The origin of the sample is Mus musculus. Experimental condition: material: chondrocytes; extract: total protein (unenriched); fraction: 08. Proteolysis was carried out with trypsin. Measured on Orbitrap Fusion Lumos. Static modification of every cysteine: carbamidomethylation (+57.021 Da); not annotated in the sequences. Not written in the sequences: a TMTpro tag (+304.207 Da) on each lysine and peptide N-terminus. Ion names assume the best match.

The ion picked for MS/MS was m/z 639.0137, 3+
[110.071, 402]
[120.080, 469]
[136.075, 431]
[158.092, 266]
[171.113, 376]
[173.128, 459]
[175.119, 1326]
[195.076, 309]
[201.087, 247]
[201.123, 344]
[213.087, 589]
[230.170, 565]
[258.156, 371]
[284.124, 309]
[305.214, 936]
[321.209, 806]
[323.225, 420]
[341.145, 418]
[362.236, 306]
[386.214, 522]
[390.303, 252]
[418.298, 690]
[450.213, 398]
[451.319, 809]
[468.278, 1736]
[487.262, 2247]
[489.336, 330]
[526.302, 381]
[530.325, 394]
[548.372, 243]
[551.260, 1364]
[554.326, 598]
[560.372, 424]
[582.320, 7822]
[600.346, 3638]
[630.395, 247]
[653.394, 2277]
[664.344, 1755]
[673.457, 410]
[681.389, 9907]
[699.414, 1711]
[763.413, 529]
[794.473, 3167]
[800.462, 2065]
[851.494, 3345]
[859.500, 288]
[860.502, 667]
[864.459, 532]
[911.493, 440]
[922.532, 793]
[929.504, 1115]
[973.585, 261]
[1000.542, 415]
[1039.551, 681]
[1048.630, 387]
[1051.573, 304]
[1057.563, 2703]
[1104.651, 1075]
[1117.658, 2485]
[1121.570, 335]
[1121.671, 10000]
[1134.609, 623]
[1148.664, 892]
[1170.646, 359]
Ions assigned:
y1 +R 175.119
y3 +QM(ox) 450.213
y4 +T 551.260
y5 +L 664.344
y6 +V 763.413
y7 +T 864.459
y10 +GAE 1121.570
b1 +Y 468.278
b2 +N 582.320
b3 +V 681.389
b4 +L 794.473
b5 +G 851.494
b6 +A 922.532
b7 +E 1051.573
y1-NH3 158.092
y2-CH4SO 258.156
y3-CH4SO 386.214
y4-CH4SO 487.262
y5-CH4SO 600.346
y6-CH4SO 699.414
y7-CH4SO 800.462
y8-CH4SO 929.504
y9-CH4SO 1000.542
y10-CH4SO 1057.563
y11-CH4SO 1170.646
b8-H2O 1134.609
a2 554.326
a3 653.394
int LG 171.113
int TV-CO 173.128
int AE 201.087
int TV 201.123
imm Y 136.075
intact tag 305.214
Shortlist:
#1 YNVLGAETVLTQM(ox)R | confident, 99%
Molecular formula: C77[13C]7H140N20[15N]2O26S
Calculated mass: 1914.0205 Da
Error: -0.7 ppm
Share of listed intensity explained: 68%
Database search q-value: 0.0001
From protein: Heterogeneous nuclear ribonucleoprotein U-like protein 2 (Hnrnpul2, Q00PI9)
Stretches of unproven order: Q12-M13